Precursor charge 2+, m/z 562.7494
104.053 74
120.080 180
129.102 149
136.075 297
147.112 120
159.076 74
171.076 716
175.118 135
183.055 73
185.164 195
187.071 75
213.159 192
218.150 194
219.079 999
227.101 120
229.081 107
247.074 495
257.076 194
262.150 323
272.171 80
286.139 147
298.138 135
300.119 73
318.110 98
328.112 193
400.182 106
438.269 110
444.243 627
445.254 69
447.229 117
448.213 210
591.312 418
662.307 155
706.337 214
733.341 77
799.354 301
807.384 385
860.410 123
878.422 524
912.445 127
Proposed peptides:
1. DMATDFPEAK | near certain, 99%
Modified residues: none
Elemental formula: C48H73N11O18S
Explained intensity: 54%
Protein: cGAMP-activated phospholipase (capV, Q9KVG8)
Location: 220-229
Protein's organism: Vibrio cholerae
Order taken from the database: D1-M2, P7-E8
Assignments:
104.053	immonium M
120.080	immonium F
129.102	y1-H2O
147.112	y1
218.150	y2
219.079	a2
227.101	PE internal
247.074	b2
298.138	PEA internal
318.110	b3
444.243	y4
591.312	y5
706.337	y6
807.384	y7
860.410	y8-H2O
878.422	y8

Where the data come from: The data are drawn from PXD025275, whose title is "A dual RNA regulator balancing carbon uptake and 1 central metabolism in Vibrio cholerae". The biological material was derived from Vibrio cholerae O1 biovar El Tor str. N16961. Conditions of this sample: material: cell lysate immunoprecipitate; genotype: wild type with SPA-tagged vcdP over-expression plasmid; treatment: anti-FLAG pull-down; medium: LB; time: mid-log phase. Proteins were cut into peptides with trypsin. Instrument: Q Exactive Plus; fragmentation: HCD.